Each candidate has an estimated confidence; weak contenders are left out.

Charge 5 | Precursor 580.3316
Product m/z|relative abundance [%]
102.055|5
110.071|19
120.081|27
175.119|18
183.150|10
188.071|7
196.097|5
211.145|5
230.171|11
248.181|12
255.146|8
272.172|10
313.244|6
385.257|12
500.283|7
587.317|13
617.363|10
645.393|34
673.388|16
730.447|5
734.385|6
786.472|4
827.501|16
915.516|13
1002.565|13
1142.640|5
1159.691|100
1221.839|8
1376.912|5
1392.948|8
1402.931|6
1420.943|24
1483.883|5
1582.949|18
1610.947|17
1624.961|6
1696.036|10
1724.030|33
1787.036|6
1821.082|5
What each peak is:
175.119,y(1) +R
272.172,y(2) +P
385.257,y(3) +I
500.283,y(4) +D
587.317,y(5) +S
734.385,y(6) +F
1610.947,b(11)
1724.030,b(12) +L
1821.082,b(13) +P
645.393,b(14)+++ +I
255.146,y(2)-NH3
1582.949,a(11)
1696.036,a(12)
102.055,E immonium
110.071,H immonium
120.081,F immonium
230.171,cleaved tag
Rank 1: (+229.16)-VTGNFK(+229.16)HASPILPITEFSDIPR (prob. 90%)
Modifications: a TMT 6/10/11-plex tag on the N-terminus and a TMT 6/10/11-plex tag on K6
Error: -0.0 ppm
Explained intensity: 46%
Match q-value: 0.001
Source protein: Lamina-associated polypeptide 2, isoforms beta/gamma (TMPO, P42167)
Position in protein: 298-319
Species: Homo sapiens
Precursor neutral mass: 2896.622 Da
Residues the ladder does not order: V1-I11, T15-E16

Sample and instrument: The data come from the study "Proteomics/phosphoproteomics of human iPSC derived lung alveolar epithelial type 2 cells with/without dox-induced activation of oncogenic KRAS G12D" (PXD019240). Material from Homo sapiens was analysed. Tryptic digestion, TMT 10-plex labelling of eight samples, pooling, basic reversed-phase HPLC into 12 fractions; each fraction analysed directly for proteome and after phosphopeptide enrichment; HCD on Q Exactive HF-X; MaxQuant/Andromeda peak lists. Conditions of this sample: strain: iPSC line with NKX2-1 GFP and SFTPC tdTomato reporters; material: iPSC-derived alveolar epithelial type 2 cells; genotype: doxycycline-inducible KRAS G12D in AAVS1; extract: whole proteome; tmt mix: doxycycline vs vehicle. Proteolysis: trypsin. Acquired on Q Exactive HF-X. Multiply charged fragments may be listed at their singly charged m/z, since the data were charge-deconvoluted.